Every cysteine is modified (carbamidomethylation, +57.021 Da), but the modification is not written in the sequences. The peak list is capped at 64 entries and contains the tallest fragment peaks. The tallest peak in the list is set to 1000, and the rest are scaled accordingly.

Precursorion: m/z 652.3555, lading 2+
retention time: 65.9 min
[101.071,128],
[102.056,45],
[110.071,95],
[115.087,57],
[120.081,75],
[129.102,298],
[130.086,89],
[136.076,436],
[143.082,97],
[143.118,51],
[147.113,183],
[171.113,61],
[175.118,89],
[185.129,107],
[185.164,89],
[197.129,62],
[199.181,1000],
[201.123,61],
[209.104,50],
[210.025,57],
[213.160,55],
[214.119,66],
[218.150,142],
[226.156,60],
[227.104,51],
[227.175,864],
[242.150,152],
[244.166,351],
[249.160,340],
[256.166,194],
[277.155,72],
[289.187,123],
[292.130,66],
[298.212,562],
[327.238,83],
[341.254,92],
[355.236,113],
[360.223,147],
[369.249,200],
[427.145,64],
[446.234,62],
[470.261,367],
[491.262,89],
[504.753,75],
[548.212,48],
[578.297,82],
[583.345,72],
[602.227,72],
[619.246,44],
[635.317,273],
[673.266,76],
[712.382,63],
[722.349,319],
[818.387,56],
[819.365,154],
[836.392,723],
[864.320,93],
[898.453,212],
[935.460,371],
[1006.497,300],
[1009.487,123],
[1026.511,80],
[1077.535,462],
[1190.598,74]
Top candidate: LLAAVNSGSMAAAK
Confidence in the match: confident
Monoisotopic mass: 1302.6966 Da
Error: -0.1 ppm
Matched intensity: 67%
Source protein: SH3b domain-containing protein (DPMN_181315, A0A9D4DC42)
Residues: 124-137
Identified fragments:
[101.071,128] (none),
[102.056,45] (none),
[110.071,95] (none),
[115.087,57] (internal AA-CO),
[120.081,75] (none),
[129.102,298] (y1-H2O),
[130.086,89] (y1-NH3),
[136.076,436] (none),
[143.082,97] (internal AA),
[143.118,51] (internal AV-CO),
[147.113,183] (y1),
[171.113,61] (internal AV),
[175.118,89] (none),
[185.129,107] (internal LA),
[185.164,89] (none),
[197.129,62] (none),
[199.181,1000] (a2),
[201.123,61] (y2-NH3),
[209.104,50] (none),
[210.025,57] (none),
[213.160,55] (none),
[214.119,66] (internal VN),
[218.150,142] (y2),
[226.156,60] (none),
[227.104,51] (none),
[227.175,864] (b2),
[242.150,152] (internal AAV),
[244.166,351] (none),
[249.160,340] (none),
[256.166,194] (internal LAA),
[277.155,72] (none),
[289.187,123] (y3),
[292.130,66] (none),
[298.212,562] (b3),
[327.238,83] (none),
[341.254,92] (a4),
[355.236,113] (internal LAAV),
[360.223,147] (y4),
[369.249,200] (b4),
[427.145,64] (none),
[446.234,62] (none),
[470.261,367] (none),
[491.262,89] (y5),
[504.753,75] (none),
[548.212,48] (none),
[578.297,82] (y6),
[583.345,72] (none),
[602.227,72] (none),
[619.246,44] (none),
[635.317,273] (y7),
[673.266,76] (none),
[712.382,63] (none),
[722.349,319] (y8),
[818.387,56] (y9-H2O),
[819.365,154] (y9-NH3),
[836.392,723] (y9),
[864.320,93] (none),
[898.453,212] (none),
[935.460,371] (y10),
[1006.497,300] (y11),
[1009.487,123] (none),
[1026.511,80] (none),
[1077.535,462] (y12),
[1190.598,74] (none)
Probably co-isolated: IYQGEELPEPK, charge 2, m/z 651.83; its peaks: y2 244.166, b2 277.155, y4 470.261, y5 583.345, y6 712.382, y8 898.453, y9 1026.511

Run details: The sample was obtained from Dreissena rostriformis bugensis. Conditions of this sample: material: digestive gland. The enzyme used for digestion was trypsin. Analysis was carried out on Q Exactive HF-X.